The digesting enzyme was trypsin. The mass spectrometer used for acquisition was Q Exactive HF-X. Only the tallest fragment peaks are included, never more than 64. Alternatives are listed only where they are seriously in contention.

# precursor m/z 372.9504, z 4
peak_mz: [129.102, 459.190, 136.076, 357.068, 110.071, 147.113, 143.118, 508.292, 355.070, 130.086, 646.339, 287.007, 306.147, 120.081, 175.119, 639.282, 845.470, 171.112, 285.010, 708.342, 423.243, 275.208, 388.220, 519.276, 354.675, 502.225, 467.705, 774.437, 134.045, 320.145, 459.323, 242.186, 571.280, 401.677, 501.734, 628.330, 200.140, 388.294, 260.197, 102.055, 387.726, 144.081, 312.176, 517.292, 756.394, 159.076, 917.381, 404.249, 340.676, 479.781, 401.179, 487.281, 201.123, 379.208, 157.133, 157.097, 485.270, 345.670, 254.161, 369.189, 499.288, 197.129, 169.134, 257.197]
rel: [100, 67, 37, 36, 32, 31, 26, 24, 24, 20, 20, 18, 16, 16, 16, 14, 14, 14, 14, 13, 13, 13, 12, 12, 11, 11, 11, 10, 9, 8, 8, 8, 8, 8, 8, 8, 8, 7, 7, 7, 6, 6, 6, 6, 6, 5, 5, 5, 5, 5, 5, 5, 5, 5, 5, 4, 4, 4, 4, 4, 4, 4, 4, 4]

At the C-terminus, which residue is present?
K, that is, lysine.

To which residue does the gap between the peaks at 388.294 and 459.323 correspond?
Peak-to-peak difference 71.029; matches alanine (A), residue mass 71.037.

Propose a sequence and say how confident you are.
DRETHYDIALKK, probability 99%

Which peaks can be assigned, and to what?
[(147.11, "y_1"), (275.21, "y_2"), (388.29, "y_3"), (459.32, "y_4"), (401.18, "b_3"), (502.23, "b_4"), (639.28, "b_5"), (320.15, "b_5++"), (401.68, "b_6++"), (917.38, "b_7"), (459.19, "b_7++"), (129.10, "y_1-H2O"), (130.09, "y_1-NH3"), (257.20, "y_2-H2O"), (102.06, "E immonium"), (110.07, "H immonium"), (136.08, "Y immonium")]